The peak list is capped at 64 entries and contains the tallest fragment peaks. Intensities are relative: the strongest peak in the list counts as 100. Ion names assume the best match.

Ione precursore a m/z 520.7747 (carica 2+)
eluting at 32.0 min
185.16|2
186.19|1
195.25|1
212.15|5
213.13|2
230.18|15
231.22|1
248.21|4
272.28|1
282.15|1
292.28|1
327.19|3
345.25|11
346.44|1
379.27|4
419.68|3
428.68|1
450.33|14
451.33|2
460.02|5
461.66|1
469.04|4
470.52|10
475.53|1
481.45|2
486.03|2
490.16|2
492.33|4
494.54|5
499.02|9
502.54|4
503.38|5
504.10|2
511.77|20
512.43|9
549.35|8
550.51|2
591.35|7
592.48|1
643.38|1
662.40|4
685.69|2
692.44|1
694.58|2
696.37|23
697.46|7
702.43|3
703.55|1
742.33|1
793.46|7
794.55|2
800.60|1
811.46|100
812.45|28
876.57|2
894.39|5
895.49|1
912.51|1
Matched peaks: 248.21 -> y2, 379.27 -> y3, 450.33 -> y4, 549.35 -> y5, 696.37 -> y6, 811.46 -> y7, 470.52 -> y8++, 230.18 -> b2, 345.25 -> b3, 492.33 -> b4, 591.35 -> b5, 662.40 -> b6, 894.39 -> b8, 212.15 -> b2-H2O, 327.19 -> b3-H2O, 876.57 -> b8-H2O, 511.77 -> p-H2O++, 451.33 -> y4 iso1, 550.51 -> y5 iso1, 592.48 -> b5 iso1, 697.46 -> y6 iso1, 812.45 -> y7 iso1, 895.49 -> b8 iso1
First choice: TKDFVAMTK
ID confidence: 0.99
Runners-up: none
Modified residues: none | Chemical formula: C46H77N11O14S | Calculated mass: 1039.5372 Da | Bond coverage: 8 of 8 | Source protein: Large ribosomal subunit protein uL4 (rplD, Q8A477)

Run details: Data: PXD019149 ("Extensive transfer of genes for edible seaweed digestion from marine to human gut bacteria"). The material is from Bacteroides thetaiotaomicron. Recorded for this sample: strain: 3731. The proteins were cleaved with trypsin. Fragment spectra were generated by CID and measured on LTQ Orbitrap Classic. Fragment m/z values are accurate only to about 0.5.